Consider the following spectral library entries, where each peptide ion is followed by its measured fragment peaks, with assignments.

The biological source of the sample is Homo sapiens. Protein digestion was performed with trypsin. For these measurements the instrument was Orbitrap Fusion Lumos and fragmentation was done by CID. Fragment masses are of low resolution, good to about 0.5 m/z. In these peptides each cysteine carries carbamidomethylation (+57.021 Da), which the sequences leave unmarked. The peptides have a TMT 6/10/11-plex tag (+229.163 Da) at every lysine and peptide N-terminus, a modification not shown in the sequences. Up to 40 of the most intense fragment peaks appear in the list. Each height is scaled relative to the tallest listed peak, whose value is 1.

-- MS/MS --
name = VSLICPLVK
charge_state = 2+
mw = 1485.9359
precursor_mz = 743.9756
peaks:
685.46	1.000 [y4]
845.46	0.976 [y5]
642.35	0.789 [b4]
729.57	0.737
802.43	0.696 [b5]
1158.64	0.684 [y8]
529.35	0.593 [b3]
376.20	0.565 [y1]
958.57	0.479 [y6]
722.65	0.420
732.23	0.413
1111.59	0.376 [b8]
927.89	0.318
477.29	0.310
724.89	0.294
416.18	0.272 [b2]
1331.72	0.242
1328.76	0.238
734.97	0.233 [p-18^2]
1012.56	0.229 [b7]
1329.70	0.227
329.16	0.220 [b1]
1332.72	0.220
475.32	0.212 [y2]
627.50	0.211
708.13	0.209
1071.61	0.207 [y7]
726.19	0.197
827.59	0.190
831.75	0.183
711.28	0.179
689.40	0.170
717.59	0.169
666.97	0.166
727.36	0.165
230.07	0.156
449.35	0.147
716.26	0.137
576.34	0.133
1257.70	0.131
Conf.: 99%